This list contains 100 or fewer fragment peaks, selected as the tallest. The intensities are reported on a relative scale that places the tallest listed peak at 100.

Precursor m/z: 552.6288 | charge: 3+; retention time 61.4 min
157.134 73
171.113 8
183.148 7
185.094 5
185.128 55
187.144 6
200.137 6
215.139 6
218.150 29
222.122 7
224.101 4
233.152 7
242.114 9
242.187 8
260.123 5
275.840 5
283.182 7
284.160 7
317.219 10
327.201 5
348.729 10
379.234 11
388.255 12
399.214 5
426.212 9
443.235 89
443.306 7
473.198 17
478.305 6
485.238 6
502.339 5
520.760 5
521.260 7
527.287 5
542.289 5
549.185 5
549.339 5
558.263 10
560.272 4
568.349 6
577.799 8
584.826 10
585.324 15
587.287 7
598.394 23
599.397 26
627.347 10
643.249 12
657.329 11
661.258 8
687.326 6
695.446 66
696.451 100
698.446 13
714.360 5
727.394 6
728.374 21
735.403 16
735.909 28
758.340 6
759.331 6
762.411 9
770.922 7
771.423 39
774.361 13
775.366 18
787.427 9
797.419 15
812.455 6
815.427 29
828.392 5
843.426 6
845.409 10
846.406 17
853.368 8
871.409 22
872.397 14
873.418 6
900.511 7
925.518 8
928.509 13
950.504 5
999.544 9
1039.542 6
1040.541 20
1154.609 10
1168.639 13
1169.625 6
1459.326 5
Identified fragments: [(443.235, "y4"), (222.122, "y4^2+"), (558.263, "y5 +D"), (657.329, "y6 +V"), (728.374, "y7 +A"), (627.347, "b5"), (815.427, "b7 +ST"), (928.509, "b8 +I"), (999.544, "b9 +A"), (426.212, "y4-NH3"), (797.419, "b7-H2O"), (399.214, "b7-H2O^2+"), (787.427, "a7"), (900.511, "a8")]
Rank 1: VRELESTIAVDPGNR [90%]
Modifications: none
Elemental formula: C69H118N22O25
Intensity explained: 20%
Protein match: D-glutamate cyclase, mitochondrial (Dglucy, Q8BH86)
Location: 296-310
Species: Mus musculus
Neutral mass: 1654.865 Da
Order not fixed by the main ion series: V1-E5, S6-T7, P12-R15
Probable second peptide in the scan: IASTLKDNDPPIAVAK (3+), giving b2 185.128, y2 218.150, y3 317.219, y4 388.255, y6 598.394, y7 695.446, y10 1039.542

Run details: Material from Mus musculus was analysed. Digestion was done with trypsin. The spectra come from Orbitrap Exploris 480, and fragmentation was by HCD.